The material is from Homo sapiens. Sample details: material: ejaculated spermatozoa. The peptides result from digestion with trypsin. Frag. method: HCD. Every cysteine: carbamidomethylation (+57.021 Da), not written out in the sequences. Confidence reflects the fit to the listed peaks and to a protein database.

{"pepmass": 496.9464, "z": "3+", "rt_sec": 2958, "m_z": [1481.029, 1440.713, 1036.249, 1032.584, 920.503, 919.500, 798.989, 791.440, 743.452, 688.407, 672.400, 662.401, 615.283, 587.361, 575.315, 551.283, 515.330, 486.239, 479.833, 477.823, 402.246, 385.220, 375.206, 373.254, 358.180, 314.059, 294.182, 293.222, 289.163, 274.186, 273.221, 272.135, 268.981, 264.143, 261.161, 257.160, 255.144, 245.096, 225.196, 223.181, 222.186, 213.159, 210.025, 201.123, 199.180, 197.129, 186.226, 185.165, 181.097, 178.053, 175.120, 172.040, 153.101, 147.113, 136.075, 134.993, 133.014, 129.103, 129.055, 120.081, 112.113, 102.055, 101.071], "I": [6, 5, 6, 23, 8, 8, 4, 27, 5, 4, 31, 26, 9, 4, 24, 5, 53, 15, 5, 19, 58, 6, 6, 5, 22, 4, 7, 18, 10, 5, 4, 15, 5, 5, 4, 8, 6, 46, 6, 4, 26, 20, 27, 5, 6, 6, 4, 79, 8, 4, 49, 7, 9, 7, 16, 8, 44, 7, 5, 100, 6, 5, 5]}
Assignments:
y1 +R	175.120
y2 +N	289.163
y3 +I	402.246
y4 +I	515.330
y5 +F	662.401
y6 +E	791.440
y7 +Q	919.500
y8 +L	1032.584
b2 +VI	213.159
y2-NH3	272.135
y3-NH3	385.220
a2	185.165
int PM[Oxidation]	245.096
int FI	261.161
int IPM[Oxidation]	358.180
int PM[Oxidation]LQ	486.239
int PM[Oxidation]LQE	615.283
immonium Q	101.071
immonium E	102.055
immonium F	120.081
y7 M+1	920.503
Best match: VIPM[Oxidation]LQEFIINR
Confidence: near certain, 99%
Chemical formula: C68H113N17O18S | Calculated mass: 1487.8170 Da | Bond coverage: 9 of 11 | Measured neutral mass: 1487.817 Da | Residues whose order the peaks leave open: V1-I2, P3-M4